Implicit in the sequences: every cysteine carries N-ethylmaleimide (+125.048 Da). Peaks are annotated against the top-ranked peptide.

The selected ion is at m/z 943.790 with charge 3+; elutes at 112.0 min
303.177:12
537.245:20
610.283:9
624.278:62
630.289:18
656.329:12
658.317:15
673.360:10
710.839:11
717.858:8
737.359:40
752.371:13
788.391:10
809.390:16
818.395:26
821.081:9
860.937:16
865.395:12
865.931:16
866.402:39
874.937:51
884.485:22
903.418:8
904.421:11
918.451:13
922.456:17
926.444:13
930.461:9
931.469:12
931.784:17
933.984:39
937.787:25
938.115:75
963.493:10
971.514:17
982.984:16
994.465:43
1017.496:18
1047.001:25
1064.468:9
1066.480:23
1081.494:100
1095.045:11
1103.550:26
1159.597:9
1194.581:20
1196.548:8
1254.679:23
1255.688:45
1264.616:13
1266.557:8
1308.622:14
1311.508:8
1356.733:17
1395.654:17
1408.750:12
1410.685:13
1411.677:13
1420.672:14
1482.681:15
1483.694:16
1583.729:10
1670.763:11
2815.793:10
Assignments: y2 = 303.177, y4 = 537.245, y5 = 624.278, y6 = 737.359, y7 = 866.402, y8 = 994.465, y9 = 1081.494, y10 = 1194.581, y11 = 1308.622, y12 = 1395.654, y13 = 1482.681, y14 = 1583.729, y15 = 1670.763, b5 = 658.317, b7 = 884.485, b8 = 971.514, b10 = 1159.597, b13++ = 717.858, b15++ = 818.395, b16++ = 874.937, b17++ = 918.451, b19++ = 1047.001, b20++ = 1103.550, y6-CH4SO = 673.360, y8-CH4SO = 930.461, y9-CH4SO = 1017.496, y9-NH3 = 1064.468, b14-H2O++ = 752.371, b15-H2O++ = 809.390, b16-H2O++ = 865.931, b20-NH3++ = 1095.045, precursor-CH4SO+++ = 922.456, precursor-H2O+++ = 937.787, precursor-NH3+++ = 938.115, y13 isotope = 1483.694
Call: EREKDLISSTSTSSNLSQELSSM[+15.9949]QR
How sure: 0.99
Elemental formula: C112H193N35O48S
Monoisotopic mass: 2828.3458 Da
Matched intensity: 66%
Bonds covered: 16 of 24

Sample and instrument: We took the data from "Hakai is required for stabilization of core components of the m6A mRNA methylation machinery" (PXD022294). Taxon: Drosophila melanogaster. Sample conditions: strain: S2R+; material: cells; genotype: control knockdown (lacZ dsRNA). Enzyme: trypsin. Spectra from Q Exactive Plus, fragmentation method HCD.